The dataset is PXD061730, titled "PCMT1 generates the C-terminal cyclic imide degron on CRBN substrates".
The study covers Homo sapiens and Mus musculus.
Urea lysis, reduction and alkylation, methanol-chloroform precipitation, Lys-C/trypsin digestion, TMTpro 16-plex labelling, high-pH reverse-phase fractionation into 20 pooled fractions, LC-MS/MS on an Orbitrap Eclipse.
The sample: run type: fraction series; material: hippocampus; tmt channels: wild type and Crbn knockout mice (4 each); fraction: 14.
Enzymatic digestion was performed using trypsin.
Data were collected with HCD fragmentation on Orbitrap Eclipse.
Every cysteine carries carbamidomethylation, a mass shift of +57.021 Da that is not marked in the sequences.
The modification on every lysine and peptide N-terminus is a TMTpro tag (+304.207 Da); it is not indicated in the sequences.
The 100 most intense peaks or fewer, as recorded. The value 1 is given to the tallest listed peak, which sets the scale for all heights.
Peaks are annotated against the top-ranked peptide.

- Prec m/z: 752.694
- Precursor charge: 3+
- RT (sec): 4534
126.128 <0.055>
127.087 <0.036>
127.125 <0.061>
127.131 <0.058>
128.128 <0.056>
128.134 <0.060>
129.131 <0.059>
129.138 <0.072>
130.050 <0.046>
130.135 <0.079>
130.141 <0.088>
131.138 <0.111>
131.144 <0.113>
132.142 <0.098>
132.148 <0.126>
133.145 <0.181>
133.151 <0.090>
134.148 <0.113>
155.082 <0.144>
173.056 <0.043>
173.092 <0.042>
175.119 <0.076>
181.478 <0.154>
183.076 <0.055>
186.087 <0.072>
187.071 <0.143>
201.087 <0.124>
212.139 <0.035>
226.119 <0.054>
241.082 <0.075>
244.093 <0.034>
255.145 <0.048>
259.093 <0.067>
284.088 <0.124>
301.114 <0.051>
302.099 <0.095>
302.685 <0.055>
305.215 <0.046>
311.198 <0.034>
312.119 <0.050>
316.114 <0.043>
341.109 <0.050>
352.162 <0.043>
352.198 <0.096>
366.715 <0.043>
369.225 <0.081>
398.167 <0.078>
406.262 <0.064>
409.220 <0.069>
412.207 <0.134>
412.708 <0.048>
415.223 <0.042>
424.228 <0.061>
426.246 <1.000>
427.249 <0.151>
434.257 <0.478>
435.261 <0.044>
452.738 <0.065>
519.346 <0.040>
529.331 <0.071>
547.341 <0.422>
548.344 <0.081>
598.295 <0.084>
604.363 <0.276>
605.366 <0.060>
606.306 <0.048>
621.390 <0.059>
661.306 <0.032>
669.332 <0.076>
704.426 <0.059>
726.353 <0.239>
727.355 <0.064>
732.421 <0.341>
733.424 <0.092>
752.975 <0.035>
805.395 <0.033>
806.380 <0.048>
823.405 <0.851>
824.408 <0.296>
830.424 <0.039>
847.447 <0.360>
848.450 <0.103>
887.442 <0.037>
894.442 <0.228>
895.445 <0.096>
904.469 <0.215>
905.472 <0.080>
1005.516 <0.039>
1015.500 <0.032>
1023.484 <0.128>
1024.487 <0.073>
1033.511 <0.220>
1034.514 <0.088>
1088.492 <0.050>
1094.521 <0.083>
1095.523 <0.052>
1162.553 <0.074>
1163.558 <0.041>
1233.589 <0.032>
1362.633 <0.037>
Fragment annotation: [(175.119, "y1 +R"), (369.225, "y3 +PP"), (426.246, "y4 +G"), (598.295, "y6 +GD"), (669.332, "y7 +A"), (726.353, "y8 +G"), (823.405, "y9 +P"), (412.207, "y9++"), (894.442, "y10 +A"), (1023.484, "y11 +E"), (1094.521, "y12 +A"), (434.257, "b1 +E"), (547.341, "b2 +L"), (604.363, "b3 +G"), (732.421, "b4 +Q"), (847.447, "b5 +D"), (904.469, "b6 +G"), (1033.511, "b7 +E"), (1162.553, "b8 +E"), (1233.589, "b9 +A"), (1362.633, "b10 +E"), (255.145, "y2-NH3"), (352.198, "y3-NH3"), (409.220, "y4-NH3"), (805.395, "y9-H2O"), (806.380, "y9-NH3"), (529.331, "b2-H2O"), (830.424, "b5-NH3"), (887.442, "b6-NH3"), (1015.500, "b7-H2O"), (406.262, "a1"), (519.346, "a2"), (704.426, "a4"), (1005.516, "a7"), (127.087, "internal-PG-CO"), (155.082, "internal-PG"), (173.056, "internal-DG"), (173.092, "internal-EA-CO"), (183.076, "internal-EA-H2O"), (186.087, "internal-GQ"), (187.071, "internal-GE"), (201.087, "internal-EA"), (226.119, "internal-APG"), (241.082, "internal-EE-H2O"), (244.093, "internal-QD"), (259.093, "internal-EE"), (284.088, "internal-DGE-H2O"), (301.114, "internal-GQD"), (302.099, "internal-DGE"), (316.114, "internal-GEE"), (398.167, "internal-PGAGD"), (305.215, "tag ion"), (126.128, "tag reporter"), (127.125, "tag reporter"), (127.131, "tag reporter"), (128.128, "tag reporter"), (128.134, "tag reporter"), (129.131, "tag reporter"), (129.138, "tag reporter"), (130.135, "tag reporter"), (130.141, "tag reporter"), (131.138, "tag reporter"), (131.144, "tag reporter"), (132.142, "tag reporter"), (132.148, "tag reporter"), (133.145, "tag reporter"), (133.151, "tag reporter"), (134.148, "tag reporter"), (412.708, "y9++ 13C"), (427.249, "y4 13C"), (435.261, "b1 13C"), (548.344, "b2 13C"), (605.366, "b3 13C"), (727.355, "y8 13C"), (733.424, "b4 13C"), (824.408, "y9 13C"), (848.450, "b5 13C"), (895.445, "y10 13C"), (905.472, "b6 13C"), (1024.487, "y11 13C"), (1034.514, "b7 13C"), (1095.523, "y12 13C"), (1163.558, "b8 13C")]
Sequences that fit:
- ELGQDGEEAEAPGAGDGPPR (confident)
Mods: only the fixed ones
Intensity explained: 92%
Bonds covered: 17 of 19
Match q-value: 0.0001
Protein match: Negative elongation factor E (Nelfe, P19426)
Residues the ladder does not order: G15-D16